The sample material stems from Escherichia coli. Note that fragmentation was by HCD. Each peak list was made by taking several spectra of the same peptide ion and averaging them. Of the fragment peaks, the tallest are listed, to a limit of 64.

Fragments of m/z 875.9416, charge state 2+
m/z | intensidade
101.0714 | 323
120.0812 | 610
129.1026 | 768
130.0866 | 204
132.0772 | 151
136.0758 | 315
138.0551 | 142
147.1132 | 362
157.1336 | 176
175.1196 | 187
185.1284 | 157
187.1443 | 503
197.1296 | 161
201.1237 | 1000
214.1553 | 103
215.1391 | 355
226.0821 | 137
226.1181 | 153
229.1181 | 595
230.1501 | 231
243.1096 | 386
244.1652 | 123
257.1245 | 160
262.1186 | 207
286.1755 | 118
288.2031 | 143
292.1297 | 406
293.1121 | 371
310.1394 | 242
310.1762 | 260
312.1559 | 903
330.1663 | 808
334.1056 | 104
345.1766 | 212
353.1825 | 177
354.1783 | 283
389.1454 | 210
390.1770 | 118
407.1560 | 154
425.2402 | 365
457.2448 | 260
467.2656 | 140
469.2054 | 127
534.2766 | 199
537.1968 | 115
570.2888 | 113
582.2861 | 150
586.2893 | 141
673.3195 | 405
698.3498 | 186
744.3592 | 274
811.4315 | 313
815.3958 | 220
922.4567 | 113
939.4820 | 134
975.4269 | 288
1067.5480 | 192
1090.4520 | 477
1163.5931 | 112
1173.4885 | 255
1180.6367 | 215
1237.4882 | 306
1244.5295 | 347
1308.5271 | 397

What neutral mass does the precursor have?
In daltons, 1749.869, from (m/z − 1.00728) × 2.

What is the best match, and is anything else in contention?
* TKDPQQIQQIFNQY - 99%

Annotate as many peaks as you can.
y2	310.1394
b2	230.1501
b3	345.1766
b5	570.2888
b6	698.3498
b7	811.4315
b8	939.4820
b9	1067.5480
b9++	534.2766
b10	1180.6367
y2-H2O	292.1297
y2-NH3	293.1121
y3-NH3	407.1560
b8-NH3	922.4567
PQQ internal	354.1783
FNQ internal	390.1770
PQQI internal	467.2656
DPQQ internal	469.2054
imm(Q)	101.0714
imm(F)	120.0812
imm(Y)	136.0758

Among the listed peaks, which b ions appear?
b2, b3, b5, b6, b7, b8, b9 and b10.